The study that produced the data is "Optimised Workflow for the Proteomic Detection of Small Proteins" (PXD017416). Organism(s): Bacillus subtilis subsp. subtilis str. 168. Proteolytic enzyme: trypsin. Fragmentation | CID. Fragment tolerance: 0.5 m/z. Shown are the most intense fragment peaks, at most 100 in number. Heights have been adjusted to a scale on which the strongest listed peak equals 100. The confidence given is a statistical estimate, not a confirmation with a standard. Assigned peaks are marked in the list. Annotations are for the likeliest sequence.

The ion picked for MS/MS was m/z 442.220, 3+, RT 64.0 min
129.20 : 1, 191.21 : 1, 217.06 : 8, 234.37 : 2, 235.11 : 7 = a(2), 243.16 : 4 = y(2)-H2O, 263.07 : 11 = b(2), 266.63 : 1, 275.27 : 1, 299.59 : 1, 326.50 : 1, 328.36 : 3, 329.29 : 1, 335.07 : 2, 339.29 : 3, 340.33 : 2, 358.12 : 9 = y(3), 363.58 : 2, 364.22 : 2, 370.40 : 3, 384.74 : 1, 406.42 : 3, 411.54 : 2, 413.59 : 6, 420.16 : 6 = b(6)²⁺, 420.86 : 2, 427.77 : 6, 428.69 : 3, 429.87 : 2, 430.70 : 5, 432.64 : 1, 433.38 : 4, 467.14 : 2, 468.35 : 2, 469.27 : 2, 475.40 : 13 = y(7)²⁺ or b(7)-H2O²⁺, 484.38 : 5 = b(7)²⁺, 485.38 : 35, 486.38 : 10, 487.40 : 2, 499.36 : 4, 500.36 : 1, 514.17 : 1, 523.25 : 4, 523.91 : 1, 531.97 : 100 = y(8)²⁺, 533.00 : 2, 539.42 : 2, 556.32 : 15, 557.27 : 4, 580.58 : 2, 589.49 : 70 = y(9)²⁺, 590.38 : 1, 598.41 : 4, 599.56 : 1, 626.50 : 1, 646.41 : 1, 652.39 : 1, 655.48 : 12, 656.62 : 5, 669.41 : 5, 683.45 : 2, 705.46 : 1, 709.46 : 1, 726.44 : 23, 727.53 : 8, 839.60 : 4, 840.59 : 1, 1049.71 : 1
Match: FDIRFC(+57.02)QPNK [0.99]
Mods: carbamidomethylation on C6; Bond coverage: 4 of 9; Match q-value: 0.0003; Protein: S-ribosylhomocysteine lyase (luxS, O34667); Location: 36-45; Precursor neutral mass: 1323.638 Da; Order not shown by the fragments: I3-C6, P8-K10